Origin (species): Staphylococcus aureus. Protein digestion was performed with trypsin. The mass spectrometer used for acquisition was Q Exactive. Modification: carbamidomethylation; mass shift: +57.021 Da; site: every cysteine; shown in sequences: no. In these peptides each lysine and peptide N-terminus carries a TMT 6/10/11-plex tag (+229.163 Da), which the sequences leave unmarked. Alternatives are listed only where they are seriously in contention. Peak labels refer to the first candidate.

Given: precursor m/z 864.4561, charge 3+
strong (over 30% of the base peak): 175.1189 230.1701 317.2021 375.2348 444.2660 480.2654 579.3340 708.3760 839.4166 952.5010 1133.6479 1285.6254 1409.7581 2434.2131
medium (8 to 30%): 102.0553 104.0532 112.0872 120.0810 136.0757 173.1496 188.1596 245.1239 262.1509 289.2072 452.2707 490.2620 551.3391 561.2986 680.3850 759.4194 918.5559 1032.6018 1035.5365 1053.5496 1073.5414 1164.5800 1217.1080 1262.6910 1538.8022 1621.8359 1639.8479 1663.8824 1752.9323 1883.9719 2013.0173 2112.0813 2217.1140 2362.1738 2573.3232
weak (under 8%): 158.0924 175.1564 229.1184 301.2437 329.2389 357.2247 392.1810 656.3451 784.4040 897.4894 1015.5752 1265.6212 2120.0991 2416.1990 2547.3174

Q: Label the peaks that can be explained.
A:
102.0553 → immonium E
104.0532 → immonium M
112.0872 → immonium R-NH3
120.0810 → immonium F
136.0757 → immonium Y
158.0924 → y(1)-NH3
175.1189 → y(1)
229.1184 → int(VE)
230.1701 → whole tag
245.1239 → y(2)-NH3
262.1509 → y(2)
289.2072 → a(1)
317.2021 → b(1)
357.2247 → y(3)-H2O
375.2348 → y(3)
392.1810 → int(YVE)
452.2707 → a(2)
480.2654 → b(2)
490.2620 → y(4)
551.3391 → a(3)
561.2986 → y(5)
579.3340 → b(3)
680.3850 → a(4)
708.3760 → b(4)
839.4166 → b(5)
918.5559 → y(6)
952.5010 → b(6)
1015.5752 → y(7)-NH3
1032.6018 → y(7)
1035.5365 → b(7)-H2O
1053.5496 → b(7)
1133.6479 → y(8)
1164.5800 → b(8)-H2O
1262.6910 → y(9)
1409.7581 → y(10)
1538.8022 → y(11)
1621.8359 → y(12)-H2O
1639.8479 → y(12)
1752.9323 → y(13)
1883.9719 → y(14)
2013.0173 → y(15)
2112.0813 → y(16)
2217.1140 → b(15)

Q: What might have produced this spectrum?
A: SYVEMITEFETNKADISR
Match confidence: high, 99%

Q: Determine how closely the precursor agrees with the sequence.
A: Taking 864.4524 as the calculated m/z, the error equals +4.2 ppm.

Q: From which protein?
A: Dynamin family protein (CV021_08460, A0A7Z1SCC4), residues 888 to 905 (not unique: other genes encoding it, 24).

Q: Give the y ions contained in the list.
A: y1, y2, y3, y4, y5, y6, y7, y8, y9, y10, y11, y12, y13, y14, y15 and y16.

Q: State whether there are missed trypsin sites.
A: The chain stayed uncut after K13, which makes 1.